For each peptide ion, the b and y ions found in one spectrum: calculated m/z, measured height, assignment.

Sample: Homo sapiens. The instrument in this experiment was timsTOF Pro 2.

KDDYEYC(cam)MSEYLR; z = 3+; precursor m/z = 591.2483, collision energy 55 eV
798.381 1.000 y6
580.309 0.624 y4
244.129 0.616 b2
667.341 0.600 y5
288.203 0.496 y2
334.174 0.472 y5++
974.356 0.456 b7
522.219 0.432 b4
451.266 0.344 y3
958.412 0.320 y7
1105.396 0.296 b8
651.262 0.280 b5
814.325 0.184 b6

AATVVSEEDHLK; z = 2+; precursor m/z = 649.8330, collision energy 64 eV
512.283 1.000 y4
787.383 1.000 b8
770.368 0.985 y6
641.325 0.880 y5
397.256 0.836 y3
658.341 0.791 b7
1055.537 0.164 y9

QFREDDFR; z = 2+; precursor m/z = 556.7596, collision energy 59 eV
791.332 1.000 b6
322.187 0.675 y2
175.119 0.603 y1
681.284 0.443 y5
552.241 0.299 y4
676.305 0.258 b5
432.235 0.237 b3
437.214 0.165 y3

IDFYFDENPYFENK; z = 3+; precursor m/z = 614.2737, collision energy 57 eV
390.198 1.000 y3
797.383 0.688 y6
229.118 0.664 b2
261.156 0.602 y2
537.267 0.523 y4
686.318 0.516 b5
1044.431 0.500 b8
376.187 0.469 b3
700.330 0.453 y5
801.345 0.367 b6
911.426 0.250 y7
1155.495 0.172 y9
539.250 0.086 b4

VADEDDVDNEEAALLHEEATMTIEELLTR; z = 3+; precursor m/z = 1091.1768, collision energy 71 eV
502.335 1.000 y4
985.517 0.869 y17++
974.552 0.821 y8
997.927 0.726 b18++
171.113 0.702 b2
286.140 0.679 b3
744.305 0.679 b7
893.456 0.667 y15++
1785.905 0.631 y15
1085.557 0.571 y19++
1102.417 0.560 b10
530.209 0.536 b5
645.236 0.512 b6
1207.099 0.512 y21++
1033.445 0.464 b19++
1429.174 0.369 y25++
1264.613 0.345 y22++
631.377 0.322 y5
1535.762 0.250 y13
1105.592 0.226 y9
1206.640 0.119 y10
1406.720 0.119 y12
760.420 0.107 y6

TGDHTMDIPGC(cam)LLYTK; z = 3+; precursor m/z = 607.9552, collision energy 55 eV
758.277 1.000 b7
643.250 0.780 b6
411.224 0.613 y3
379.642 0.554 b7++
512.210 0.548 b5
854.444 0.524 y7
797.423 0.476 y6
274.103 0.405 b3
476.252 0.375 y8++
248.160 0.357 y2
411.162 0.327 b4
637.392 0.327 y5
399.215 0.310 y6++
524.308 0.292 y4
951.497 0.238 y8
513.221 0.220 b10++
871.361 0.179 b8

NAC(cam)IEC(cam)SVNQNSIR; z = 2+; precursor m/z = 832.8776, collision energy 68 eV
375.235 1.000 y3
917.480 0.892 y8
1077.511 0.712 y9
731.379 0.676 y6
346.118 0.648 b3
175.119 0.585 y1
1206.553 0.441 y10
489.278 0.423 y4
459.202 0.414 b4
830.448 0.396 y7
588.245 0.378 b5
288.203 0.288 y2
617.337 0.261 y5
1319.637 0.234 y11
1479.668 0.225 y12
1048.419 0.099 b9

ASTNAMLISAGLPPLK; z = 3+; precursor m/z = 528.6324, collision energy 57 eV
357.250 1.000 y3
782.477 0.683 y8
445.204 0.659 b5
454.302 0.549 y4
260.197 0.317 y2

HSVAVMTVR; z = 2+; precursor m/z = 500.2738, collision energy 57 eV
175.119 1.000 y1
676.381 0.731 y6
605.344 0.694 y5
225.098 0.472 b2
775.449 0.361 y7
506.276 0.278 y4
862.482 0.259 y8

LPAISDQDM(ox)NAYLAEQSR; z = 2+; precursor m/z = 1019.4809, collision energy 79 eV
395.265 1.000 b4
211.144 0.533 b2
597.324 0.473 b6
262.151 0.395 y2
282.181 0.395 b3
1441.638 0.371 y12
937.474 0.293 y8
1556.665 0.281 y13
1756.781 0.281 y15
1643.697 0.168 y14
987.445 0.060 b9

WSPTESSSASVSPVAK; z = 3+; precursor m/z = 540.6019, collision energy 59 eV
251.155 1.000 y5++
414.271 0.748 y4
317.218 0.542 y3
625.317 0.505 y13++
601.262 0.327 b5

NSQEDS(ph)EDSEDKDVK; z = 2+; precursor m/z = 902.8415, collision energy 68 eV
246.181 1.000 y2
361.208 0.986 y3
820.405 0.699 y7
1346.500 0.623 y11
741.209 0.608 b6
489.303 0.602 y4
459.183 0.539 b4
202.082 0.469 b2
1475.542 0.461 y12
1064.474 0.364 y9
1072.310 0.364 b9
330.141 0.357 b3
870.251 0.350 b7
1658.570 0.329 b14
574.210 0.315 b5
1316.380 0.301 b11
604.330 0.280 y5
935.432 0.280 y8
733.373 0.259 y6
985.278 0.245 b8
1559.502 0.182 b13

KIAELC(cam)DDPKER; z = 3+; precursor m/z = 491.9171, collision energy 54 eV
529.309 1.000 y4
432.257 0.671 y3
759.363 0.289 y6
644.336 0.208 y5
304.162 0.197 y2
265.158 0.192 y4++
313.223 0.190 b3
460.201 0.162 y7++
175.119 0.132 y1
442.266 0.132 b4
1032.478 0.102 y8
830.408 0.079 b7
919.394 0.065 y7
1232.558 0.058 y10
1161.521 0.053 y9

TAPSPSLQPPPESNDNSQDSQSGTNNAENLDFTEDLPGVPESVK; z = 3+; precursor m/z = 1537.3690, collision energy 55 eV
559.309 1.000 y5
147.113 0.906 y1
812.451 0.792 y8
782.404 0.783 b8
333.213 0.717 y3
541.262 0.547 b6
925.535 0.528 y9
462.256 0.519 y4
1914.851 0.462 y36++
654.346 0.453 b7
1040.562 0.453 y10
585.306 0.377 y11++
1518.707 0.321 b15
1962.868 0.283 b19
1759.875 0.226 y16
715.398 0.208 y7
1169.605 0.208 y11
1270.652 0.208 y12
1888.917 0.189 y17
1532.748 0.104 y14
1417.721 0.094 y13